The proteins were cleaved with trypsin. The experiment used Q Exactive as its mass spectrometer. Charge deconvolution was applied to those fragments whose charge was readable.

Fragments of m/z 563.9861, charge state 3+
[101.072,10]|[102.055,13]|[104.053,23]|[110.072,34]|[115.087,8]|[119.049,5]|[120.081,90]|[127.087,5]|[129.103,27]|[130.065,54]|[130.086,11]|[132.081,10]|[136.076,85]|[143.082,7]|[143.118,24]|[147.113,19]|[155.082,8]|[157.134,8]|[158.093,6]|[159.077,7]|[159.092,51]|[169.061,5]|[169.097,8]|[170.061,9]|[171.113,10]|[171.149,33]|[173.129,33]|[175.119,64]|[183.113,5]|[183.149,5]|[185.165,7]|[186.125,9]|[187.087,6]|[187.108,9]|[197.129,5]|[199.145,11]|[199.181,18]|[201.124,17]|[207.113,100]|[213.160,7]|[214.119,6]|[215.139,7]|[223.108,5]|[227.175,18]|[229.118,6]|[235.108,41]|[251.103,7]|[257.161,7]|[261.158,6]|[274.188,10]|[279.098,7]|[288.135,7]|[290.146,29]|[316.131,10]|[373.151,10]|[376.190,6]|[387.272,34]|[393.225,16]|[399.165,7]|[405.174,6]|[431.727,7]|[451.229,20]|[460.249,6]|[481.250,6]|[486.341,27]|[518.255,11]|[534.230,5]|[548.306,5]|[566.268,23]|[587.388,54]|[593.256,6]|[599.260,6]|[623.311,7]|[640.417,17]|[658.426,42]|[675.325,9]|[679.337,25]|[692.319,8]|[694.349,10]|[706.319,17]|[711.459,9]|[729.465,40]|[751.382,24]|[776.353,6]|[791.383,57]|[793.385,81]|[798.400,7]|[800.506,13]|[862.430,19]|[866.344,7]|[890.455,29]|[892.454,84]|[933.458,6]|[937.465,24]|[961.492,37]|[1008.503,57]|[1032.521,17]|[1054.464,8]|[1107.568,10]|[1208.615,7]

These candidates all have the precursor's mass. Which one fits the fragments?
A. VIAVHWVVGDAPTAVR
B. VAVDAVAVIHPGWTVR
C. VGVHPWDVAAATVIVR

Candidate C, VGVHPWDVAAATVIVR.

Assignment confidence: 99%
Annotation: y1 = 175.119, b7 = 791.383, y5 = 587.388, imm W = 159.092, y6 = 658.426, y7 = 729.465, b9 = 961.492, y3 = 387.272, imm H = 110.072, b8 = 890.455, a2 = 129.103, y4 = 486.341, y6-H2O = 640.417, b10 = 1032.521, b4 = 393.225, y8 = 800.506, y2 = 274.188, y7-H2O = 711.459, internal-PWD = 399.165, y2-NH3 = 257.161, y1-NH3 = 158.093, internal-AAA = 214.119, b9 2+ = 481.250